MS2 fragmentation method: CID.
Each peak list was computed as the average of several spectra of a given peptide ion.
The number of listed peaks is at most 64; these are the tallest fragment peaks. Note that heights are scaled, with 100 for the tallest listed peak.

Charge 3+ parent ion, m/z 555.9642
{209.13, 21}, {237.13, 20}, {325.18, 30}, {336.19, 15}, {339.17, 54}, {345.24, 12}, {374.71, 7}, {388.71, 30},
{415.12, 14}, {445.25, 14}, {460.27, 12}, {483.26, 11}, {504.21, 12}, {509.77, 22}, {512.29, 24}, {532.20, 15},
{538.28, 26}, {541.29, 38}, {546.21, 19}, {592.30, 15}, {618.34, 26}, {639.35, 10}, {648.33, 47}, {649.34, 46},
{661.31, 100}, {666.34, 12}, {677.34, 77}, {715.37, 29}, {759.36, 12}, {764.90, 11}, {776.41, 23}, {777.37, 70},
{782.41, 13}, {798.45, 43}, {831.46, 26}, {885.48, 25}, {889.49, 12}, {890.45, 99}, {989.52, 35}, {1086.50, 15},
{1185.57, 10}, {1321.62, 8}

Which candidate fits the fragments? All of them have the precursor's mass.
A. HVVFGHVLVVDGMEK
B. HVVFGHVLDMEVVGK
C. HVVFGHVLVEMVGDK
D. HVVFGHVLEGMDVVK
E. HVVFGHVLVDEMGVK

D
Looking at matched b and y ions, we get 15 for A, 15 for B, 15 for C, 22 for D and 15 for E.

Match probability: 99%
Annotation: {"a2": 209.13, "b2": 237.13, "b3": 336.19, "b6^2": 339.17, "y3": 345.24, "b7^2": 388.71, "b8^2": 445.25, "y4": 460.27, "b4": 483.26, "b9^2": 509.77, "b10^2": 538.28, "y11^2": 592.30, "y6": 648.33, "a6": 649.34, "b12^2": 661.31, "b6": 677.34, "y13^2": 715.37, "y7-H2O": 759.36, "y14^2": 764.90, "b7": 776.41, "y7": 777.37, "b8": 889.49, "y8": 890.45, "y9": 989.52, "b12": 1321.62}